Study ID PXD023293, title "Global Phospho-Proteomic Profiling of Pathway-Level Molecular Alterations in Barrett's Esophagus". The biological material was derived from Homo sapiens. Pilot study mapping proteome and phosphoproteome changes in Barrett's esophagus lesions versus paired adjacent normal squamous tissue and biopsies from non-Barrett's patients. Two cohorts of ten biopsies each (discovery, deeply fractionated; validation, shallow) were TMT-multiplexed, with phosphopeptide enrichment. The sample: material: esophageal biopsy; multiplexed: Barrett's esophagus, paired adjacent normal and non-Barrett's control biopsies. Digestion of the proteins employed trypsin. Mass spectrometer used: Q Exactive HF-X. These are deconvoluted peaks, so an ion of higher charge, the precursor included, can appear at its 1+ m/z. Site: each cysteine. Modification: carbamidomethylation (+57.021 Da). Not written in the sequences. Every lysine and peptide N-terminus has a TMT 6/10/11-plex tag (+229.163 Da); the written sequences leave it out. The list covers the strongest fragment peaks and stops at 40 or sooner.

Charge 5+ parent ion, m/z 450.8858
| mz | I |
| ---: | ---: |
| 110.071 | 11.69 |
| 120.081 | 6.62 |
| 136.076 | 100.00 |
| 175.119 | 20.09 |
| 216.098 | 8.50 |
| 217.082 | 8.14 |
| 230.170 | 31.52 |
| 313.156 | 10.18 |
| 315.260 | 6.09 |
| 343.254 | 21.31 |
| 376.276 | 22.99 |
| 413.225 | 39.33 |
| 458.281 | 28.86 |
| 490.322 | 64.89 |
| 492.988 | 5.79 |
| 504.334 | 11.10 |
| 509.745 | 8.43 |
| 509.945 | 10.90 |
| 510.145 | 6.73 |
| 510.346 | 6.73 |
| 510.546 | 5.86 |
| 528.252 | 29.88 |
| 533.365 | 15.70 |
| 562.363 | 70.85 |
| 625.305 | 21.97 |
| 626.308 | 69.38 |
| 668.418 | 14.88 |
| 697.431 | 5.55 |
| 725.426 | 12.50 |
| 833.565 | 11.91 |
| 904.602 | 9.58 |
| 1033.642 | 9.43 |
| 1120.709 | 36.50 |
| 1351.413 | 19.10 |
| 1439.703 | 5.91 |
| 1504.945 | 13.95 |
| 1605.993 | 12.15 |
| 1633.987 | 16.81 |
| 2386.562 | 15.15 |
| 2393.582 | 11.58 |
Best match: KVFAENKEIQK
Est. probability: 90%
Other contenders: -
Molecular formula: C92[13C]16H180N20[15N]4O26
Precursor mass error: +0.3 ppm
Matched intensity: 17%
Bond coverage: 7 of 10
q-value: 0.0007
Protein match: Anterior gradient protein 2 homolog (AGR2, O95994)
Measured neutral mass: 2249.393 Da
Order not shown by the fragments: K1-F3, N6-K7
Identified fragments: {"immonium F": 120.08, "cleaved tag": 230.17, "y1": 376.28, "y2": 504.33, "b3": 833.57, "b4": 904.60, "b5": 1033.64, "b7": 1504.95, "a8": 1605.99, "b8": 1633.99}